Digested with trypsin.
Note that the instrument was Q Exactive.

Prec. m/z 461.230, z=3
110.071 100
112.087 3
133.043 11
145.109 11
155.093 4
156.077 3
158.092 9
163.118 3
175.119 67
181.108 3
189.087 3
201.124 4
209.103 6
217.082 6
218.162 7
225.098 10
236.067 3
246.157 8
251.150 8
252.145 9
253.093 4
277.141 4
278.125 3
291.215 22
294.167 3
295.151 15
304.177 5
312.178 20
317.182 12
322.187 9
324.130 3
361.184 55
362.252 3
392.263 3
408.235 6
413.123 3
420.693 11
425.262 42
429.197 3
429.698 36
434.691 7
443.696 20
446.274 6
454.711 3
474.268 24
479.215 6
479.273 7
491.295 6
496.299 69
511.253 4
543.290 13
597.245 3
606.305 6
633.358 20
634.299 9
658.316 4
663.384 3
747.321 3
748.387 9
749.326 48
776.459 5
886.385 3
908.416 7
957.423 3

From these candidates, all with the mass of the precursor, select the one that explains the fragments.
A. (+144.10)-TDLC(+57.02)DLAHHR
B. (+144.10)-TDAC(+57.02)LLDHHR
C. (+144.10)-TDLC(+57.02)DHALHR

Answer: C

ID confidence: confident
Fragment matches: 110.071 = Imm-H, 112.087 = Imm-R-NH3, 133.043 = Imm-C(cam), 145.109 = tag ion, 158.092 = y(1)-NH3, 175.119 = y(1), 181.108 = int HA-CO, 209.103 = int HA, 218.162 = a(1), 225.098 = int DH-CO, 246.157 = b(1), 251.150 = int LH, 253.093 = int DH, 294.167 = y(2)-H2O, 295.151 = y(2)-NH3, 312.178 = y(2), 317.182 = y(5)^2, 322.187 = int HAL, 324.130 = int DHA, 361.184 = b(2), 408.235 = y(3)-NH3, 413.123 = int C(+57.02)DH, 425.262 = y(3), 434.691 = b(6)-H2O^2, 443.696 = b(6)^2, 446.274 = a(3), 454.711 = y(7)^2, 474.268 = b(3), 479.215 = b(7)^2, 479.273 = y(4)-NH3, 496.299 = y(4), 511.253 = y(8)^2, 606.305 = a(4), 633.358 = y(5), 634.299 = b(4), 748.387 = y(6), 749.326 = b(5), 886.385 = b(6), 908.416 = y(7), 957.423 = b(7)